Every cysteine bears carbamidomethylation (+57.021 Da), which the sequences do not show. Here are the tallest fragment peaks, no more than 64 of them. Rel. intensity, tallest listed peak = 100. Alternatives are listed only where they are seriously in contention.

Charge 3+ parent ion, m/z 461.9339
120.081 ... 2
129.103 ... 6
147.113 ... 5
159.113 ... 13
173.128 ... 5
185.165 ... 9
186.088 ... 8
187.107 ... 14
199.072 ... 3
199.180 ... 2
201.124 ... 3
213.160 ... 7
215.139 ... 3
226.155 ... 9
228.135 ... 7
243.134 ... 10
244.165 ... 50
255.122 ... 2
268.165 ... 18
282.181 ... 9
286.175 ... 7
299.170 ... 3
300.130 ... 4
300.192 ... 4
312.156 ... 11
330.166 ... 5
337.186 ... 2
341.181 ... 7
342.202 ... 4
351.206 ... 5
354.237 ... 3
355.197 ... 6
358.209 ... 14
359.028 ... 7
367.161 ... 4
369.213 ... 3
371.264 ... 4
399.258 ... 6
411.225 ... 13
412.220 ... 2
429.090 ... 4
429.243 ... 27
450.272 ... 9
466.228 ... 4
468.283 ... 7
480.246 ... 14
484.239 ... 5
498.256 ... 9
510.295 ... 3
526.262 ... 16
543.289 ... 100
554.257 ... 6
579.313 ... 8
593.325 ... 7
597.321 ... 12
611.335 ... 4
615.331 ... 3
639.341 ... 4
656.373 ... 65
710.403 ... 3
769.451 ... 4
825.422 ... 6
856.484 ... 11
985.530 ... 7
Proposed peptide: VSVIESLLNANPK
Confidence: very strong
Chemical formula: C61H106N16O20; Calculated mass: 1382.7769 Da; Precursor error: +2.1 ppm; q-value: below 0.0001; Protein's organism: Sordaria macrospora; Measured neutral mass: 1382.780 Da; Residues the ladder does not order: V1-S2
Interpreted peaks:
- y1-H2O, 129.103
- y1, 147.113
- a2, 159.113
- int(SL-CO), 173.128
- int(VI-CO), 185.165
- int(NA), 186.088
- b2, 187.107
- int(SL), 201.124
- int(VI), 213.160
- int(IE-CO), 215.139
- y2-H2O, 226.155
- int(LN), 228.135
- int(IE), 243.134
- y2, 244.165
- b3-H2O, 268.165
- int(SVI-H2O), 282.181
- b3, 286.175
- int(LNA), 299.170
- int(NAN), 300.130
- int(SVI), 300.192
- int(IES-H2O), 312.156
- int(IES), 330.166
- y3-NH3, 341.181
- int(VIE), 342.202
- y3, 358.209
- a4, 371.264
- b4, 399.258
- y4-NH3, 412.220
- y4, 429.243
- b5-H2O, 510.295
- y5-NH3, 526.262
- y5, 543.289
- b6-H2O, 597.321
- b6, 615.331
- y6-NH3, 639.341
- y6, 656.373
- b7-H2O, 710.403
- y7, 769.451
- y8, 856.484
- y9, 985.530

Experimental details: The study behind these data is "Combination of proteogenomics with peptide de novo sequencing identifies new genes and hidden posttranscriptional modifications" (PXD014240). Taxon: Sordaria macrospora. Conditions of this sample: strain: R19027 (wild type); genotype: wild type; genome: PRJNA391581; material: mycelium; time: 7 days; medium: BMM liquid medium; method: trypsin digestion, pH 8. The peptides come from proteins digested with trypsin.